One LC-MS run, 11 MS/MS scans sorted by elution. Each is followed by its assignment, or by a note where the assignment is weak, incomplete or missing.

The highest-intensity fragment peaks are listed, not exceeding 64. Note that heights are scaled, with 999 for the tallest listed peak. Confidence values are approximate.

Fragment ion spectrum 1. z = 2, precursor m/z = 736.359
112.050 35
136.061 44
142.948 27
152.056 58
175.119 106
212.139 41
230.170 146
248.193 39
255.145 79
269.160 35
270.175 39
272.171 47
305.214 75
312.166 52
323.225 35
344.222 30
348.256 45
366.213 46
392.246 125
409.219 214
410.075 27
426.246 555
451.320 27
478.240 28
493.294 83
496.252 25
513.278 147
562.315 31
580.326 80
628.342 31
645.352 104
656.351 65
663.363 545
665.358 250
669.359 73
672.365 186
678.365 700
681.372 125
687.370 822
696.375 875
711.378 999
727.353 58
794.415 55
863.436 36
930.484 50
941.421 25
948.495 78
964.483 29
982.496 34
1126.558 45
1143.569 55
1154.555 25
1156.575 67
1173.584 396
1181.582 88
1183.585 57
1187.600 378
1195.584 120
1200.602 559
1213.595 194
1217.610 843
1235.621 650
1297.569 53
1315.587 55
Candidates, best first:
#1 (+304.21)-STST(+79.97)PTSPGPR (prob. 95%)
Chemical formula: C52[13C]7H100N15[15N]2O24P | Matched intensity: 38% | Taxon: Mus musculus
Fragment matches: 175.119 y1, 255.145 y2-NH3, 272.171 y2, 305.214 cleaved tag, 312.166 y3-NH3, 392.246 b1, 409.219 y4-NH3, 426.246 y4, 493.294 b2, 496.252 y5-NH3, 513.278 y5, 562.315 b3-H2O, 580.326 b3, 663.363 b4-H3PO4, 687.370 p-H3PO4(2+), 711.378 y7, 727.353 p-H2O(2+), 794.415 y8-H3PO4, 941.421 b6-H2O, 948.495 b7-H3PO4, 982.496 y10-H3PO4

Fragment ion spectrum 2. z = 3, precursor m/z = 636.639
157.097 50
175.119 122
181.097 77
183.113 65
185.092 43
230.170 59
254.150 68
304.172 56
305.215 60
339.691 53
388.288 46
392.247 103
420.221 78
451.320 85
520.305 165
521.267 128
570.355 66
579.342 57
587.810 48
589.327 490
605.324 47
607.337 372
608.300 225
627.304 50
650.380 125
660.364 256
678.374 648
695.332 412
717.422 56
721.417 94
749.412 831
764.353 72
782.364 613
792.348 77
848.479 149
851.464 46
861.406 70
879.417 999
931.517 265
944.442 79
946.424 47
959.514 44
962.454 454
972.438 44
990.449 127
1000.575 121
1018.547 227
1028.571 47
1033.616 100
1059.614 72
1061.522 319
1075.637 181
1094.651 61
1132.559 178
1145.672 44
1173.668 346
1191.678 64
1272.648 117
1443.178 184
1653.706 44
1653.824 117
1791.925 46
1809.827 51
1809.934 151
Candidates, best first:
#1 (+304.21)-SQSAAVT(+79.97)PSSSTSSAR (prob. 99%)
Chemical formula: C67[13C]7H128N21[15N]2O33P | Matched intensity: 70%
Fragment matches: 157.097 int PS-CO, 175.119 y1, 185.092 int PS, 305.215 cleaved tag, 392.247 b1, 420.221 y4, 520.305 b2, 521.267 y5, 579.342 a3, 589.327 b3-H2O, 607.337 b3, 608.300 y6, 650.380 a4, 660.364 b4-H2O, 678.374 b4, 695.332 y7, 721.417 a5, 749.412 b5, 764.353 y8-H2O, 782.364 y8, 848.479 b6, 861.406 y9-H2O, 879.417 y9, 931.517 b7-H3PO4, 962.454 y10-H3PO4, 1028.571 b8-H3PO4, 1061.522 y11-H3PO4, 1132.559 y12-H3PO4

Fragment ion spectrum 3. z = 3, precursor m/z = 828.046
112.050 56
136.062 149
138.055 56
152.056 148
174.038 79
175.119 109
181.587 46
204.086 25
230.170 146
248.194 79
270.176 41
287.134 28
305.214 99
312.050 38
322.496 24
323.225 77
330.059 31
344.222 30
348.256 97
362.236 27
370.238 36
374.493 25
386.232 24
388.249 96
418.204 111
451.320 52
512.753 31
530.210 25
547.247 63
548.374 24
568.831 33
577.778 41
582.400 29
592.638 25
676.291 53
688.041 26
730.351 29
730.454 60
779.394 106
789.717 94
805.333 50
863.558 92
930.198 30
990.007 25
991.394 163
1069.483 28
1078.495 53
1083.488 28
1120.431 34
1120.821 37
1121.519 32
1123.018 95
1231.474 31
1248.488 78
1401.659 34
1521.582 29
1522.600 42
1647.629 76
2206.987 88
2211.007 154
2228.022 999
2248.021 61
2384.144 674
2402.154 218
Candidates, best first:
#1 (+304.21)-K(+304.21)GS(+79.97)GSEQEGEEEEGGER (prob. 85%)
#2 (+304.21)-K(+304.21)GSGS(+79.97)EQEGEEEEGGER (prob. 15%)
The fragments leave the site open.
Chemical formula: C84[13C]14H159N24[15N]4O44P | Matched intensity: 19% | Taxon: Mus musculus
Fragment matches (first sequence): 175.119 y1, 287.134 y2-NH3, 305.214 cleaved tag, 418.204 y4, 547.247 y5, 568.831 b6-H3PO4(2+), 676.291 y6, 805.333 y7, 863.558 b3-H3PO4, 991.394 y9, 1120.431 y10, 1231.474 y11-NH3, 1248.488 y11, 1521.582 y14, 1647.629 y16-H3PO4

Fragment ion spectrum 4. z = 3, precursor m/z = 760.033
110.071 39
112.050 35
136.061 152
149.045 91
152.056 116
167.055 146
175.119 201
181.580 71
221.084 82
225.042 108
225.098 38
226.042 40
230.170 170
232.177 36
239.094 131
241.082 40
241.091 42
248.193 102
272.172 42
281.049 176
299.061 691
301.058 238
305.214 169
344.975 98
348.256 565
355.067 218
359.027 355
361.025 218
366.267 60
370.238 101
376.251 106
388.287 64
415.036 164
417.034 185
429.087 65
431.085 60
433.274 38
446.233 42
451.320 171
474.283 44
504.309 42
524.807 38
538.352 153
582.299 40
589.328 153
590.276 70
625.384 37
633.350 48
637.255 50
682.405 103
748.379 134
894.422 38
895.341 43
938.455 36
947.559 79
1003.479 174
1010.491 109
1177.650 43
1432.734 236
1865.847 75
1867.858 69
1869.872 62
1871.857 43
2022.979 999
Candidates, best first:
#1 (+304.21)-AQEDAS(+79.97)DETPK(+304.21)QDR (prob. 99%)
Chemical formula: C78[13C]14H151N22[15N]4O38P | Matched intensity: 22% | Taxon: Mus musculus
Fragment matches: 175.119 y1, 305.214 cleaved tag, 348.256 a1, 376.251 b1, 474.283 y5(2+), 504.309 b2, 524.807 y6(2+), 589.328 y7(2+), 633.350 b3, 748.379 b4, 947.559 y5, 1177.650 y7, 1432.734 y10-H3PO4

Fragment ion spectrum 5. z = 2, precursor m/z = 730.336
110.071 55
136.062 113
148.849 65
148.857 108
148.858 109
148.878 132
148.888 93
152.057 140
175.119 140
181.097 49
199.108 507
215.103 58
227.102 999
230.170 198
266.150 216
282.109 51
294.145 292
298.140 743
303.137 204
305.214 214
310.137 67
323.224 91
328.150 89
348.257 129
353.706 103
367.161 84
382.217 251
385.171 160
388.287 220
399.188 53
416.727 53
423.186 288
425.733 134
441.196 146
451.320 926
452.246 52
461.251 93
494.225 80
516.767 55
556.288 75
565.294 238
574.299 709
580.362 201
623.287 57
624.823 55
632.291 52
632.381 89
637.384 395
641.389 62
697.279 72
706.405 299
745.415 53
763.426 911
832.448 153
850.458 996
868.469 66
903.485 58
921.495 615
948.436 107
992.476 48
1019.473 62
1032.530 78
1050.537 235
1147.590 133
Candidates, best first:
#1 (+42.01)-ATPEASGS(+79.97)GEK(+304.21) (prob. 99%)
Chemical formula: C51[13C]7H96N13[15N]2O26P | Matched intensity: 74% | Taxon: Mus musculus
Fragment matches: 181.097 int TP-H2O, 199.108 int TP, 215.103 b2, 227.102 int PE, 294.145 b3-H2O, 298.140 int PEA, 305.214 cleaved tag, 328.150 int TPE, 382.217 y5-H3PO4(2+), 385.171 int PEAS, 399.188 int TPEA, 423.186 b4-H2O, 425.733 y6-H3PO4(2+), 441.196 b4, 451.320 y1, 461.251 y7-H3PO4(2+), 494.225 b5-H2O, 574.299 y9-H3PO4(2+), 580.362 y2, 623.287 y9(2+), 624.823 y10-H3PO4(2+), 637.384 y3, 706.405 y4-H3PO4, 763.426 y5-H3PO4, 850.458 y6-H3PO4, 921.495 y7-H3PO4, 948.436 y6, 1019.473 y7, 1050.537 y8-H3PO4, 1147.590 y9-H3PO4

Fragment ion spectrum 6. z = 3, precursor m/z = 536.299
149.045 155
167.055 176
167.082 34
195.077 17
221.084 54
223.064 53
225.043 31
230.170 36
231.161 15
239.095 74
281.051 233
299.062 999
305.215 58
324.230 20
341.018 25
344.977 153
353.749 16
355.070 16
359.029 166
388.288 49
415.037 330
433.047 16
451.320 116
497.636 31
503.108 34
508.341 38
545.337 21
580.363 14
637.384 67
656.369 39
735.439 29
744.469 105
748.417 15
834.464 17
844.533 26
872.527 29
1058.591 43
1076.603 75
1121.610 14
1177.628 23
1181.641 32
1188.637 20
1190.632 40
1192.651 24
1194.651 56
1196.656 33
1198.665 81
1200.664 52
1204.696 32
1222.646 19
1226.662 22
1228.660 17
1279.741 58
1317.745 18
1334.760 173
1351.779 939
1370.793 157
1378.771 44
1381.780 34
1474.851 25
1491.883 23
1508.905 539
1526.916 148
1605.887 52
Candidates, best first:
#1 (+304.21)-RTLS(+79.97)QGEK(+304.21) (prob. 90%)
Chemical formula: C53[13C]14H118N15[15N]4O23P | Matched intensity: 8% | Taxon: Mus musculus
Fragment matches: 231.161 b1(2+), 305.215 cleaved tag, 451.320 y1, 545.337 b2-NH3, 580.363 y2, 637.384 y3, 744.469 b4-H3PO4, 748.417 y4-NH3, 834.464 y5-H3PO4, 872.527 b5-H3PO4, 1058.591 b7-H3PO4

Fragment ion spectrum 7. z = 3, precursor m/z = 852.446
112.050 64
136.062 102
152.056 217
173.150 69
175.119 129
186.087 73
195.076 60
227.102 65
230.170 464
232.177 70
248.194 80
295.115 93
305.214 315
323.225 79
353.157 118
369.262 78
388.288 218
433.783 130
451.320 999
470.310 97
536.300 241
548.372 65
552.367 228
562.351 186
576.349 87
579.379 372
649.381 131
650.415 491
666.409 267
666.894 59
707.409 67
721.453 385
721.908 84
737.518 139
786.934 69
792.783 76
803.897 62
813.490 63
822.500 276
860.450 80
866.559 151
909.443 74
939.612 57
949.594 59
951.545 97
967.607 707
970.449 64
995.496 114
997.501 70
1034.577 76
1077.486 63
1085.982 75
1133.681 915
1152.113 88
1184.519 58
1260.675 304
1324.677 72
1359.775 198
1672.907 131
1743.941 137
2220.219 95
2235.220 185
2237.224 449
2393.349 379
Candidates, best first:
#1 (+304.21)-K(+304.21)ETPS(+79.97)PEM(+15.99)ETAAQK(+304.21) (prob. 98%)
Chemical formula: C88[13C]21H183N20[15N]6O38PS | Matched intensity: 53% | Taxon: Mus musculus
Fragment matches: 227.102 int PE, 305.214 cleaved tag, 369.262 b1(2+), 433.783 b2(2+), 451.320 y1, 562.351 y2-NH3, 579.379 y2, 650.415 y3, 721.453 y4, 737.518 b1, 822.500 y5, 866.559 b2, 939.612 a3, 949.594 b3-H2O, 951.545 y6, 967.607 b3, 1034.577 y7-CH4SO, 1133.681 b5-H3PO4, 1260.675 y9-CH4SO, 1324.677 y9, 1359.775 b7-H3PO4

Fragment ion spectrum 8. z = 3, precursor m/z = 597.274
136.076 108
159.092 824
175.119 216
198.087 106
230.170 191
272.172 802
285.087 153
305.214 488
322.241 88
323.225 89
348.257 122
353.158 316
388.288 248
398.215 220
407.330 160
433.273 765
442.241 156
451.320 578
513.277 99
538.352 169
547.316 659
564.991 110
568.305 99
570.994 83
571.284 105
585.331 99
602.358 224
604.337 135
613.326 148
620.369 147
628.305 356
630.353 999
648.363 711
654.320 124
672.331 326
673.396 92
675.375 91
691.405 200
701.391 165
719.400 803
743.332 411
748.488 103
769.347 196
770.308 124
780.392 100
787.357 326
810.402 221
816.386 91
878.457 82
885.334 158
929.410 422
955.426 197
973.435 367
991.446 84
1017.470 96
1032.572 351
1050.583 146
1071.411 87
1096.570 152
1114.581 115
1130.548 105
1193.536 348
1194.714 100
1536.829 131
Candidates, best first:
#1 (+304.21)-QNTAWDTETS(+79.97)PR (prob. 90%)
#2 (+304.21)-QNTAWDTET(+79.97)SPR (prob. 10%)
The fragments leave the site open.
Chemical formula: C66[13C]7H114N19[15N]2O29P | Matched intensity: 52% | Taxon: Mus musculus
Fragment matches (first sequence): 159.092 immonium W, 175.119 y1, 272.172 y2, 305.214 cleaved tag, 433.273 b1, 442.241 y4-H3PO4, 547.316 b2, 571.284 y5-H3PO4, 620.369 a3, 630.353 b3-H2O, 648.363 b3, 672.331 y6-H3PO4, 691.405 a4, 701.391 b4-H2O, 719.400 b4, 770.308 y6, 787.357 y7-H3PO4, 885.334 y7, 973.435 y8-H3PO4, 1071.411 y8

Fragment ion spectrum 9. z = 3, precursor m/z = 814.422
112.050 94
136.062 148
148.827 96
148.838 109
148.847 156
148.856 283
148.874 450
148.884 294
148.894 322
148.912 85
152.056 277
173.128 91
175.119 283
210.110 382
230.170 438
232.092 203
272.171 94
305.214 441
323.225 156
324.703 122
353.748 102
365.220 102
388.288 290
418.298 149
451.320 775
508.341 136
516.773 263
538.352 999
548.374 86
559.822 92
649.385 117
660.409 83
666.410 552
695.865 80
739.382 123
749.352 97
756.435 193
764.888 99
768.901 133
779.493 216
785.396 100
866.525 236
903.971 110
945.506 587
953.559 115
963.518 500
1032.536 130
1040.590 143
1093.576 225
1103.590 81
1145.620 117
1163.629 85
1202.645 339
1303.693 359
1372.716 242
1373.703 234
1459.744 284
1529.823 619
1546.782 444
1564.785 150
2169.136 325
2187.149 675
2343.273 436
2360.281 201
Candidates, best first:
#1 (+304.21)-RAQSTDS(+79.97)LGTSSSLQSK(+304.21) (prob. 50%)
#2 (+304.21)-RAQS(+79.97)TDSLGTSSSLQSK(+304.21) (prob. 40%)
The fragments leave the site open.
Taxon: Mus musculus
Fragment matches (first sequence): 305.214 cleaved tag, 324.703 y3-H2O(2+), 365.220 b4-H2O(2+), 451.320 y1, 516.773 b7-H3PO4(2+), 538.352 y2, 649.385 y3-NH3, 660.409 b3, 666.410 y3, 695.865 b11-H3PO4(2+), 739.382 b12-H3PO4(2+), 779.493 y4, 866.525 y5, 945.506 b6-H2O, 953.559 y6, 963.518 b6, 1032.536 b7-H3PO4, 1040.590 y7, 1145.620 b8-H3PO4, 1202.645 b9-H3PO4, 1303.693 b10-H3PO4, 1564.785 b13-H3PO4

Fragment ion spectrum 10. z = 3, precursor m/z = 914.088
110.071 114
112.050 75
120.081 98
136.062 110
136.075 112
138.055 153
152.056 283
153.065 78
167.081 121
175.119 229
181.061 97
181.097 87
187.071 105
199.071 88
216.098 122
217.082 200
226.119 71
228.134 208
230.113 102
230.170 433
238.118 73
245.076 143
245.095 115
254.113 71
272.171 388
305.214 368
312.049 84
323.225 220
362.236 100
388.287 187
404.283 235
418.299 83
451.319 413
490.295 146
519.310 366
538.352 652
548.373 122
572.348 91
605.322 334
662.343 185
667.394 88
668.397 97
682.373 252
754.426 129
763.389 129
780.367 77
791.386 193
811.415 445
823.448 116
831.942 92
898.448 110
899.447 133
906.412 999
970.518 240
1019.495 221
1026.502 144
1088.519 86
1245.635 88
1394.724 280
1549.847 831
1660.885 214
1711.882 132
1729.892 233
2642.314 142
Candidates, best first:
#1 (+304.21)-VDYESQSTDTQNFS(+79.97)SESK(+304.21) (prob. 95%)
Chemical formula: C100[13C]14H177N24[15N]4O47P | Matched intensity: 30% | Taxon: Mus musculus
Fragment matches: 120.081 immonium F, 136.075 immonium Y, 305.214 cleaved tag, 404.283 b1, 451.319 y1, 519.310 b2, 538.352 y2, 667.394 y3, 682.373 b3, 754.426 y4, 811.415 b4, 823.448 y5-H3PO4, 898.448 b5, 970.518 y6-H3PO4, 1026.502 b6

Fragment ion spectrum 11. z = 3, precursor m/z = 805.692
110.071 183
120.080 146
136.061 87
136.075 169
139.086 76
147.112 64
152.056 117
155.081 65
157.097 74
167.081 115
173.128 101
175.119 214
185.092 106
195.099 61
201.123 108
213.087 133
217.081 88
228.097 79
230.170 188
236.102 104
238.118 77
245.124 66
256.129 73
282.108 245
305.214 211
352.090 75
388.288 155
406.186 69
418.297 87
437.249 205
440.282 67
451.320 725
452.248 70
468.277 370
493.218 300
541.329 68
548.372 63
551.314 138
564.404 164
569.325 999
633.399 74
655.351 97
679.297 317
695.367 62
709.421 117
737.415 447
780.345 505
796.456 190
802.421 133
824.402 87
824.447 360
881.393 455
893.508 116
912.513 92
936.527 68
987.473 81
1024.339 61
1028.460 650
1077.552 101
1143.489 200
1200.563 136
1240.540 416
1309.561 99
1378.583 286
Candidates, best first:
#1 (+304.21)-YTPASPSS(+79.97)PDFTTWSC(+57.02)AR (prob. 80%)
#2 (+304.21)-YTPASPS(+79.97)SPDFTTWSC(+57.02)AR (prob. 15%)
The fragments leave the site open.
Taxon: Mus musculus
Fragment matches (first sequence): 120.080 immonium F, 136.075 immonium Y, 157.097 int SP-CO, 167.081 int SP-H2O, 175.119 y1, 185.092 int SP, 213.087 int PD, 238.118 int PAS-H2O, 256.129 int PAS, 305.214 cleaved tag, 352.090 int PSS(+79.97), 406.186 y3, 440.282 a1, 468.277 b1, 493.218 y4, 541.329 a2, 551.314 b2-H2O, 569.325 b2, 679.297 y5, 709.421 a4, 737.415 b4, 780.345 y6, 796.456 a5, 824.447 b5, 881.393 y7, 1028.460 y8, 1077.552 b8-H3PO4, 1143.489 y9, 1240.540 y10, 1309.561 y11-H3PO4

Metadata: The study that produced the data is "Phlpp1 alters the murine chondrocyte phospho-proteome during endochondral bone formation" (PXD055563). Source species: Mus musculus. Recorded for this sample: material: chondrocytes; extract: phosphopeptide enriched (Fe-NTA); fraction: 10. The peptides result from digestion with trypsin. Instrument: Orbitrap Fusion Lumos.